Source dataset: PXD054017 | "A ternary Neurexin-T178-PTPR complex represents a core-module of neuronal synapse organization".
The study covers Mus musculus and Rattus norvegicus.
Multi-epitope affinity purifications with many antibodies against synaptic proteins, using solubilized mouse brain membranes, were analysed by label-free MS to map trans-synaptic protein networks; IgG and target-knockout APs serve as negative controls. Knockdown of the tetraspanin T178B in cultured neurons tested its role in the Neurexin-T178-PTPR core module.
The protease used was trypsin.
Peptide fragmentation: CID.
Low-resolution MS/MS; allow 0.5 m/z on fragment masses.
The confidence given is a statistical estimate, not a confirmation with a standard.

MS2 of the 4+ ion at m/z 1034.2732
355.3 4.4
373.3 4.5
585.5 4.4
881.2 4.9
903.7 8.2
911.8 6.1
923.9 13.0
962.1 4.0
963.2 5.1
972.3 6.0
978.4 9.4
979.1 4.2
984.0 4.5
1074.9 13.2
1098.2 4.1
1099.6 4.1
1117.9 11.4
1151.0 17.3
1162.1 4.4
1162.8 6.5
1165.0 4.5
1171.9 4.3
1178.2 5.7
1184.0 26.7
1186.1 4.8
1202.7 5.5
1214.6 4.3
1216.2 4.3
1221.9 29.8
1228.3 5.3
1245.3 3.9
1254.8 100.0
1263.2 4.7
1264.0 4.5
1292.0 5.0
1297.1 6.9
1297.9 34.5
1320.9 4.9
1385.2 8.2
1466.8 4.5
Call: VLVLDDTNHERERLDQLFEMADQYQYQVVLVEPK picked at isotope +1
Assignment confidence: 0.60
Lower-ranked matches: VLVLDDTN(deam)HERERLDQLFEMADQYQYQVVLVEPK - 0.10; VLVLDDTNHERERLDQ(deam)LFEMADQYQYQVVLVEPK - 0.05
Ions assigned (top candidate):
ion	m/z
y3	373.3
y5	585.5
b15^2	903.7
y8	911.8
b23^3	923.9
y9	1074.9
b27^3	1117.9
b28^3	1151.0
y19^2	1165.0
b29^3	1184.0
y10	1202.7
b21^2	1263.2
b22^2	1320.9